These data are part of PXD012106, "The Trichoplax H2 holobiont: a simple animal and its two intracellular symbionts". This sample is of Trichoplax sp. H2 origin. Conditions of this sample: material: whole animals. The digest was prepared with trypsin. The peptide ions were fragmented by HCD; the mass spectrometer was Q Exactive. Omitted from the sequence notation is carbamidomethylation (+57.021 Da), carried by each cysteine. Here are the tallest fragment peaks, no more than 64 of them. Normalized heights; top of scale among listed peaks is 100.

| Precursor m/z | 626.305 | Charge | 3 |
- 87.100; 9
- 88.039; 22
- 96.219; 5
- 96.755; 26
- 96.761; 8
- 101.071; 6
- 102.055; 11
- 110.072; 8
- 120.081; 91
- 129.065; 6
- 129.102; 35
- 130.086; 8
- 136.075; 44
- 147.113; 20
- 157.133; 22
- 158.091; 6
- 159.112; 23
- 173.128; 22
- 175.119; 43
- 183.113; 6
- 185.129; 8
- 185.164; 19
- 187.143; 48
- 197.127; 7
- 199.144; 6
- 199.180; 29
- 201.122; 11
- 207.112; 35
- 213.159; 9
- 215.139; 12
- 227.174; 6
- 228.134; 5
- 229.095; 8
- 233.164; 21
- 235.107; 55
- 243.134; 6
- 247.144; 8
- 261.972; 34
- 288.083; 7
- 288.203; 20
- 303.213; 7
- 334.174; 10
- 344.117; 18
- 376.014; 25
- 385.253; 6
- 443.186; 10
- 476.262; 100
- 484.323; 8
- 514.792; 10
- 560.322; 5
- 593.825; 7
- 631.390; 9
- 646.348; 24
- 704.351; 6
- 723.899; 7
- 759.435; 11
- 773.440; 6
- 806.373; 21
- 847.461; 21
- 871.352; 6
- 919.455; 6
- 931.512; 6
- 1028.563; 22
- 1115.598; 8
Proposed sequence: NNDVISESVLTNDPGFR 0.90
Modified residues: none; Cleavages seen: 7 of 16; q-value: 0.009; Protein: Sortilin N-terminal domain-containing protein (TRIADDRAFT_58585, B3S341); Protein positions: 81-97; Neutral mass: 1875.893 Da
Peak identities:
- 87.100; 9 <?>
- 88.039; 22 <imm D>
- 96.219; 5 <?>
- 96.755; 26 <?>
- 96.761; 8 <?>
- 101.071; 6 <?>
- 102.055; 11 <imm E>
- 110.072; 8 <?>
- 120.081; 91 <imm F>
- 129.065; 6 <?>
- 129.102; 35 <?>
- 130.086; 8 <?>
- 136.075; 44 <?>
- 147.113; 20 <?>
- 157.133; 22 <?>
- 158.091; 6 <y_1-17>
- 159.112; 23 <?>
- 173.128; 22 <?>
- 175.119; 43 <y_1>
- 183.113; 6 <?>
- 185.129; 8 <?>
- 185.164; 19 <?>
- 187.143; 48 <?>
- 197.127; 7 <?>
- 199.144; 6 <?>
- 199.180; 29 <?>
- 201.122; 11 <?>
- 207.112; 35 <?>
- 213.159; 9 <?>
- 215.139; 12 <?>
- 227.174; 6 <?>
- 228.134; 5 <?>
- 229.095; 8 <b_2>
- 233.164; 21 <?>
- 235.107; 55 <?>
- 243.134; 6 <?>
- 247.144; 8 <?>
- 261.972; 34 <?>
- 288.083; 7 <?>
- 288.203; 20 <?>
- 303.213; 7 <?>
- 334.174; 10 <?>
- 344.117; 18 <b_3>
- 376.014; 25 <?>
- 385.253; 6 <?>
- 443.186; 10 <b_4>
- 476.262; 100 <y_4>
- 484.323; 8 <?>
- 514.792; 10 <?>
- 560.322; 5 <?>
- 593.825; 7 <?>
- 631.390; 9 <?>
- 646.348; 24 <?>
- 704.351; 6 <?>
- 723.899; 7 <?>
- 759.435; 11 <?>
- 773.440; 6 <?>
- 806.373; 21 <y_7>
- 847.461; 21 <?>
- 871.352; 6 <?>
- 919.455; 6 <y_8>
- 931.512; 6 <?>
- 1028.563; 22 <?>
- 1115.598; 8 <?>